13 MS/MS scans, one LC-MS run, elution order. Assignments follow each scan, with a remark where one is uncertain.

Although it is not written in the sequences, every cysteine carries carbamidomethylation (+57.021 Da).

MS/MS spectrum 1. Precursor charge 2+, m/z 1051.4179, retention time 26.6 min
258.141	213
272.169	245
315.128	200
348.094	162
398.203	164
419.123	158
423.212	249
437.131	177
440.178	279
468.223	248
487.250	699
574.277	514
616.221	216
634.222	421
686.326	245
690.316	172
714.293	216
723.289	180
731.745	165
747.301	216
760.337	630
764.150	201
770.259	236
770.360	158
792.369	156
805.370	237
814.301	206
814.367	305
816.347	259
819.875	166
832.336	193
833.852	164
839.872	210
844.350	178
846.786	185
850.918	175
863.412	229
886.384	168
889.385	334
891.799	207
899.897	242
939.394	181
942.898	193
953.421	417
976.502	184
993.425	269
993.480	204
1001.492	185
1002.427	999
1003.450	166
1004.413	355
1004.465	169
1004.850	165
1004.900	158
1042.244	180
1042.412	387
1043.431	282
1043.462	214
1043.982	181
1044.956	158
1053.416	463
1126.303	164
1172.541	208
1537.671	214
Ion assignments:
- prec-98^2+, 1002.427
- y4, 487.250
- y7, 760.337
- y5, 574.277
- b6-98, 634.222
- prec-18^2+, 1042.412
- y8, 889.385
- y14, 1537.671
- y2-17, 258.141
- y11, 1172.541
- b8-98, 832.336
- y16-98^2+, 819.875
- internal PTAQ, 398.203
- b3-18, 348.094
Possible identities:
  S(ph)PTAQS(ph)PTPSVEADSPDQK [medium, 80%]
  S(ph)PT(ph)AQSPTPSVEADSPDQK [very low, 5%]
  another sequence or form [very low, 15%]
The site of the modification is ambiguous.

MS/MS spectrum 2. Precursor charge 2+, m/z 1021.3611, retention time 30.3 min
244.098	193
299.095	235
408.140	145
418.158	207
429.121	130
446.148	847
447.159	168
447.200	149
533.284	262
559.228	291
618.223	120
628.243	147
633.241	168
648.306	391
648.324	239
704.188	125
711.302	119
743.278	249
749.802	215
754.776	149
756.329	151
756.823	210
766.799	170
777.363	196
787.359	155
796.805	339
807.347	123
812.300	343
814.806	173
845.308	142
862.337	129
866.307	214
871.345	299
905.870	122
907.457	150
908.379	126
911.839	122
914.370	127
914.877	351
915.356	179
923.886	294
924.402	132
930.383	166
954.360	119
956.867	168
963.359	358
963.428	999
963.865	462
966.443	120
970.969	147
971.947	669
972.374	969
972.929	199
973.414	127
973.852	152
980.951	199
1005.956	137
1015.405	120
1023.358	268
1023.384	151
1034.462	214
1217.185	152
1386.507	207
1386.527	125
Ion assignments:
- y9, 963.428
- prec-98^2+, 972.374
- b4, 446.148
- y17^2+, 963.865
- y17-98^2+, 914.877
- y16-98^2+, 871.345
- b5, 559.228
- y5, 533.284
- b7-98, 743.278
- y6, 648.324
- b3-18, 299.095
- y14-98^2+, 749.802
- y10, 1034.462
- a4, 418.158
- y7, 777.363
- b4-17, 429.121
Possible identities:
  DSNELS(ph)DS(ph)AGEEDSADLK [high, 99%]

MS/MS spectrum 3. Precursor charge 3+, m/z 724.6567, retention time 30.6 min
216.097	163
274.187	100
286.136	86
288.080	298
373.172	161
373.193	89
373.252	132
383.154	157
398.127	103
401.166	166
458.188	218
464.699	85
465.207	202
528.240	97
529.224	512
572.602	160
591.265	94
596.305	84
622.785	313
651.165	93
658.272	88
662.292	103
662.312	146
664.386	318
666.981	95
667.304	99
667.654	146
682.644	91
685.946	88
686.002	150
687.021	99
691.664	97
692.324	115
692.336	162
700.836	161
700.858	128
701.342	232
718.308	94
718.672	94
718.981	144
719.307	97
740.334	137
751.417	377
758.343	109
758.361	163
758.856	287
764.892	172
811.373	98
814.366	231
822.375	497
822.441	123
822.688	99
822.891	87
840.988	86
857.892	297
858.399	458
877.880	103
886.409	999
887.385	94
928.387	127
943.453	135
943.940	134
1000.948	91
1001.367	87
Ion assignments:
- y18^2+, 886.409
- b6, 529.224
- y16^2+, 822.375
- y17^2+ isotope, 858.399
- y7, 751.417
- y6, 664.386
- y12^2+, 622.785
- b3, 288.080
- y17^2+, 857.892
- y14^2+ isotope, 701.342
- b5, 458.188
- b4, 401.166
- a4, 373.172
- y14^2+, 700.836
- b4-18, 383.154
- prec-17^3+, 718.981
- y3, 373.252
- b10, 928.387
- y8, 822.441
- y14-17^2+, 692.324
- y15^2+, 758.343
- y18-17^2+, 877.880
- y2, 274.187
- y20^3+, 667.304
- internal DLG, 286.136
Possible identities:
  GDDLGAQDGVSS(ph)PAASPGHVVR [medium, 75%]
  GDDLGAQDGVS(ph)SPAASPGHVVR [very low, 20%]
The site of the modification is ambiguous.

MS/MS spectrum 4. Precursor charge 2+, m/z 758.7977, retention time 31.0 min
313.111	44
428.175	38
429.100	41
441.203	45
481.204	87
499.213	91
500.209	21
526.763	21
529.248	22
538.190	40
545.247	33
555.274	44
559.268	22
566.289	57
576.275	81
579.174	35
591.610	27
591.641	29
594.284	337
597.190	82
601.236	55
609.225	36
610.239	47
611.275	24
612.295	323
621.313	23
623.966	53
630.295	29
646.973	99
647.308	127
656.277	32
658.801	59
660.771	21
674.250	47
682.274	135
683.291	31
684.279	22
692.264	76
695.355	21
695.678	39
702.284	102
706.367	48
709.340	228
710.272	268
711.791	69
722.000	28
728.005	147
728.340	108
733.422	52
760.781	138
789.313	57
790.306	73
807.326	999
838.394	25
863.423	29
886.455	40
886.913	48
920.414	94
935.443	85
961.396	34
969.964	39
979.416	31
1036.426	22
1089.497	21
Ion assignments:
- b8, 807.326
- b7-98, 612.295
- b7, 710.272
- b8-98, 709.340
- a7, 682.274
- y9, 920.414
- b6-98, 499.213
- b6, 597.190
- b7-18, 692.264
- y8-17, 790.306
- b8-18, 789.313
- internal PTAGNC, 601.236
- b4, 429.100
- y5, 538.190
- b5-98, 428.175
- y6, 609.225
- b6-18, 579.174
- b10-18, 961.396
- b10, 979.416
- b11, 1036.426
Possible identities:
  SSSS(ph)PALPTAGNCTS [medium, 65%]
  SSS(ph)SPALPTAGNCTS [very low, 15%]
  SS(ph)SSPALPTAGNCTS [very low, 15%]
  S(ph)SSSPALPTAGNCTS [very low, 5%]
The site of the modification is ambiguous.

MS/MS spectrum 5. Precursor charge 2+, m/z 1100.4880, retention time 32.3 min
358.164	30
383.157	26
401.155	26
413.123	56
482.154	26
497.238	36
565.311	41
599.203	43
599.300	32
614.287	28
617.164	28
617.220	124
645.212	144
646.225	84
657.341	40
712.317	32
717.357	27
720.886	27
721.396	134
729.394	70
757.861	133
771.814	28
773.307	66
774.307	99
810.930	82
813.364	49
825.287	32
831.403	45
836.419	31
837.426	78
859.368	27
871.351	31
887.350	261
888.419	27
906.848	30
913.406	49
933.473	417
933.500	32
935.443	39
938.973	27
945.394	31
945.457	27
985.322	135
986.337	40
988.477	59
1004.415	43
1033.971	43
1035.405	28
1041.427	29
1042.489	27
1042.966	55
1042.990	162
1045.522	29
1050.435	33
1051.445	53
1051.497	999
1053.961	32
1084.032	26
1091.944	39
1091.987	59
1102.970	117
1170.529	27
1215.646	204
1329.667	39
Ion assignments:
- prec-98^2+, 1051.497
- y8, 933.473
- b8-98, 887.350
- y11, 1215.646
- b6-98, 645.212
- b8, 985.322
- y6, 721.396
- y14^2+, 810.930
- y13^2+, 729.394
- b7-98, 773.307
- prec-17^2+, 1091.987
- b4, 413.123
- b18-18^2+, 1004.415
- y4, 565.311
- y12, 1329.667
- y7, 836.419
- b10-98, 1041.427
- y13-17^2+, 720.886
- b5-98, 482.154
Possible identities:
  (pyro)-QDGES(ph)YKNPGKPDGVNYIR [high, 99%]

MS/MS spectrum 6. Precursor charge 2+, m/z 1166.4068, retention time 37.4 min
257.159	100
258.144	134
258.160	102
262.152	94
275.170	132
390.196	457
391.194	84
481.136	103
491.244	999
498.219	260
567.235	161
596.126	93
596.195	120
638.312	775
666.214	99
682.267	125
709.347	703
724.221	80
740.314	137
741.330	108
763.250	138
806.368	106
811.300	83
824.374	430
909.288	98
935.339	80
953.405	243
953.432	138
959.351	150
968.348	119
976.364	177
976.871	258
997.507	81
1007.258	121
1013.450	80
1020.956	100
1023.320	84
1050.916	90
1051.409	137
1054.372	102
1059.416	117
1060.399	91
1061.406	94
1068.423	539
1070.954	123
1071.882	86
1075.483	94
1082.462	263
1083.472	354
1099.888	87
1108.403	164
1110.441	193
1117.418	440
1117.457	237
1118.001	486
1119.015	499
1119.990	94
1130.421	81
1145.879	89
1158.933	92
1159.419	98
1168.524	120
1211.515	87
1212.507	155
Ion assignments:
- y4, 491.244
- y5, 638.312
- y6, 709.347
- y3, 390.196
- prec-98^2+, 1117.418
- y7, 824.374
- y9 isotope, 1083.472
- y9, 1082.462
- b5-98, 498.219
- y2-17, 258.144
- y2, 275.170
- b8, 1007.258
- b5, 596.195
- y7-18, 806.368
- y2-18, 257.159
- b8-98, 909.288
- y10, 1211.515
- b9-98, 1023.320
Possible identities:
  ALT(ph)DDS(ph)DENEEEDAFTDQK [high, 99%]

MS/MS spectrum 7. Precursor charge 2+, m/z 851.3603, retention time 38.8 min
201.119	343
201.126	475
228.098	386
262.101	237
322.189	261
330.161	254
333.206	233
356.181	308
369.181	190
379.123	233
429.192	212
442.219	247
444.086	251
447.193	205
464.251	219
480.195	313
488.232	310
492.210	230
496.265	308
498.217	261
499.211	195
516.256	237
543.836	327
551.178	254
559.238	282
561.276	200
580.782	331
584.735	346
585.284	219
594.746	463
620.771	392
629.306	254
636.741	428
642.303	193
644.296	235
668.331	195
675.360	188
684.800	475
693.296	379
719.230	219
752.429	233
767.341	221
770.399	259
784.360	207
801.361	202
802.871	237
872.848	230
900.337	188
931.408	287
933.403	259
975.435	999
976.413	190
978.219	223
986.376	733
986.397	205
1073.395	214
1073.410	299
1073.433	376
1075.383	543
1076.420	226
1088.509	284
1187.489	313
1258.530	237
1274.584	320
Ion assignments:
- y9-98, 975.435
- y8, 986.376
- b2, 201.126
- y10-18^2+, 584.735
- y12-98, 1274.584
- y9, 1073.410
- y10-98, 1088.509
- y2, 322.189
- b5-18, 498.217
- b3, 330.161
- b6, 629.306
- y3-17, 442.219
- y5-98, 585.284
- y7-98, 801.361
Possible identities:
  SLEDALSSDTS(ph)GHFR [fairly high, 85%]
  SLEDALSSDT(ph)SGHFR [very low, 10%]
The site of the modification is ambiguous.

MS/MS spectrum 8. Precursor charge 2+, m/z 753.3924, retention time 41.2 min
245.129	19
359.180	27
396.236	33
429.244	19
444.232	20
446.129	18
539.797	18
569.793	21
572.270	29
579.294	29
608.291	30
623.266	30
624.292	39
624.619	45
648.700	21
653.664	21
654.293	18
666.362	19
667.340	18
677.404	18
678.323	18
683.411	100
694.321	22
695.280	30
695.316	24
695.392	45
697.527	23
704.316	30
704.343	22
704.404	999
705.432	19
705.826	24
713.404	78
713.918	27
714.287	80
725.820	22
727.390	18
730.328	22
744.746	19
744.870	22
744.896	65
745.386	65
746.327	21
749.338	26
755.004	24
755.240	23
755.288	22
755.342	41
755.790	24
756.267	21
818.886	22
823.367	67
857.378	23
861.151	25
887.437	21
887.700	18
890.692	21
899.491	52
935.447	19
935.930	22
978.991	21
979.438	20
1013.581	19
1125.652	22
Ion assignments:
- prec-98^2+, 704.404
- y6, 683.411
- b7, 823.367
- y8, 899.491
- b4-98, 396.236
- b11-17^2+, 608.291
- b6, 694.321
- y10, 1125.652
- prec-17^2+, 744.870
Possible identities:
  RGS(ph)LLSEPAIQVR [fairly high, 90%]

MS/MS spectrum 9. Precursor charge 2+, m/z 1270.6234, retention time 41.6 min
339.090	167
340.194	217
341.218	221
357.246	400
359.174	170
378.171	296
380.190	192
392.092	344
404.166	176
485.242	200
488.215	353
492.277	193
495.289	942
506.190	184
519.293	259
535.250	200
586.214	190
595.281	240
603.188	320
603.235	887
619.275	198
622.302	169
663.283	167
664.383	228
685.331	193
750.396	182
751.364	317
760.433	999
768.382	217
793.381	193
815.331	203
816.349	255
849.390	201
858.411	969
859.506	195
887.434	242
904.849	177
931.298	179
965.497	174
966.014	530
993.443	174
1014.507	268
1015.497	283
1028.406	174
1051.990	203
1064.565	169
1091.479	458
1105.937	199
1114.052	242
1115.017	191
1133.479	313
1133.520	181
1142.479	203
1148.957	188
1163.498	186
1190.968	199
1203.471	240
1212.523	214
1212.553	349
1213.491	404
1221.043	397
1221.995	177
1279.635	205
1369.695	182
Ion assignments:
- y8-98, 760.433
- y8, 858.411
- y5, 495.289
- b8-17, 751.364
- y20^2+, 1014.507
- internal PPPQV, 519.293
- internal PASPNQ, 595.281
- y3, 341.218
- b8, 768.382
- y12, 1279.635
- y9-98, 859.506
- internal QGPP, 380.190
- y20-98^2+, 965.497
- y22-98^2+, 1064.565
Possible identities:
  NLSPTPASPNQGPPPQVPVS(ph)PGPPK [fairly high, 90%]

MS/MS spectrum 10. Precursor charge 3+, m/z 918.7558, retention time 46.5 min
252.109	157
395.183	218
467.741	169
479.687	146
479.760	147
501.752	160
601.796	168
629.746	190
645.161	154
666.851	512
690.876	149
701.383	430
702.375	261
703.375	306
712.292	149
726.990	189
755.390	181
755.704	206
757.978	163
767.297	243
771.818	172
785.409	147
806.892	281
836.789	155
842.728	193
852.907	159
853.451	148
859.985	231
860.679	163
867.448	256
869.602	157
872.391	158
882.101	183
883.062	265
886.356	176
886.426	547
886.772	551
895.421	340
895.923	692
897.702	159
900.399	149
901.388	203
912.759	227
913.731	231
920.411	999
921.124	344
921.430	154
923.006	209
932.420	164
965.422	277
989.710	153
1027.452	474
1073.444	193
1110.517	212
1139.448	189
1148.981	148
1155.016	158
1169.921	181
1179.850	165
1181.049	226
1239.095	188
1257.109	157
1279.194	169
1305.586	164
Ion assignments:
- y17^2+ isotope, 895.923
- y17-18^2+, 886.426
- y19^2+, 1027.452
- y17^2+, 895.421
- b10, 965.422
- b10-98, 867.448
- prec-18^3+, 912.759
- y22^2+, 1181.049
- b18^2+, 901.388
- b23^2+, 1155.016
- b3, 252.109
- b14^2+, 712.292
- y7, 785.409
Possible identities:
  GHGAAPPIPS(ph)PPPS(ph)PPPSPAPLEPSSR [low, 50%]
  GHGAAPPIPS(ph)PPPSPPPS(ph)PAPLEPSSR [very low, 25%]
  GHGAAPPIPSPPPS(ph)PPPS(ph)PAPLEPSSR [very low, 10%]
The site of the modification is ambiguous.

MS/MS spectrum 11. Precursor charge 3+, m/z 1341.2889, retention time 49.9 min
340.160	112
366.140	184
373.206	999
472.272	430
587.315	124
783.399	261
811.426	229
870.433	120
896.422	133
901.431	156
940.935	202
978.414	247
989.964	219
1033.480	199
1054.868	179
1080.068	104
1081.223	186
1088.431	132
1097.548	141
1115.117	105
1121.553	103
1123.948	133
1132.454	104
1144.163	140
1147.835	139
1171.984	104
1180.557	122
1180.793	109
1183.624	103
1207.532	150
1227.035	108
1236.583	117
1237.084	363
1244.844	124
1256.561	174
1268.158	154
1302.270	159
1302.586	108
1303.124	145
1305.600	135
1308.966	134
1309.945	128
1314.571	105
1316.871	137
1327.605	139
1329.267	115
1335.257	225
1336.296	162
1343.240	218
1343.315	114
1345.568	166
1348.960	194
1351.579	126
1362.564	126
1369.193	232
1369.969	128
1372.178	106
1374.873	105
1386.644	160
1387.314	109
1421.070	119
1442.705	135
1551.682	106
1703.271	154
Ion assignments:
- y3, 373.206
- y4, 472.272
- y14-98^2+, 783.399
- y8, 978.414
- y7, 811.426
- prec-18^3+, 1335.257
- b11, 1256.561
- y10, 1207.532
- y15^2+, 896.422
- b8, 870.433
- b23^2+, 1236.583
- internal PQN, 340.160
- y22^2+, 1227.035
Possible identities:
  KQQGLEDAEQELLSDDASSVSQIQSQTQS(ph)PQNVPEK [fairly high, 90%]

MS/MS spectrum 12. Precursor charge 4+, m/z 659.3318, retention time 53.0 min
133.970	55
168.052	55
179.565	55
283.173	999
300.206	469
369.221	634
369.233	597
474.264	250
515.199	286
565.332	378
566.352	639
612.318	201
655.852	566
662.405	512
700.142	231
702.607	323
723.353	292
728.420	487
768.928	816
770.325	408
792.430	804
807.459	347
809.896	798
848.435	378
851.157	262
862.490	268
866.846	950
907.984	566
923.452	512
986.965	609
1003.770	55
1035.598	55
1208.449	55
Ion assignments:
- y5^2+, 283.173
- y15^2+, 792.430
- y3, 369.221
- b18^2+, 986.965
- y6, 662.405
- b8, 923.452
- b4, 515.199
Possible identities:
  HLPS(ph)PPLTQEVDLHSIAGPPVPPR [fairly high, 90%]

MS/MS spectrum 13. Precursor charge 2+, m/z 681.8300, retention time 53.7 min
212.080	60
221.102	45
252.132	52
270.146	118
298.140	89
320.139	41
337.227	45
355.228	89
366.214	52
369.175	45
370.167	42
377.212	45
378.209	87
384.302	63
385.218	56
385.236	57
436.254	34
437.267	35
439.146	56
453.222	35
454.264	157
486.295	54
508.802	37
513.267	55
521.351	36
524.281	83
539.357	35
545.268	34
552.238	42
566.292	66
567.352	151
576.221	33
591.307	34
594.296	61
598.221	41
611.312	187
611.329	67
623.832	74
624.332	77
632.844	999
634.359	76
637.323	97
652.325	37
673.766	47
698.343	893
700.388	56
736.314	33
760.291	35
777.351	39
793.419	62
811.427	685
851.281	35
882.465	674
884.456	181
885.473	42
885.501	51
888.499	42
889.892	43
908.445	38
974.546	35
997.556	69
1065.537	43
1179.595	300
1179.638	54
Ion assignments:
- prec-98^2+, 632.844
- y6, 698.343
- y7, 811.427
- y8, 882.465
- y5, 611.312
- b5-98, 454.264
- b6-98, 567.352
- b3-98, 270.146
- y4, 524.281
- y7-18, 793.419
- y3, 377.212
- b5, 552.238
Possible identities:
  LS(ph)SLALSSFTTR [medium, 65%]
  LSS(ph)LALSSFTTR [very low, 30%]
The site of the modification is ambiguous.

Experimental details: organism=Homo sapiens. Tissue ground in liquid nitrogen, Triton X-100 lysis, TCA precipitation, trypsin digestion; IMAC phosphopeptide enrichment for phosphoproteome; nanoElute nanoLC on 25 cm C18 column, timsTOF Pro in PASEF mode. Peptides were generated by digestion with trypsin.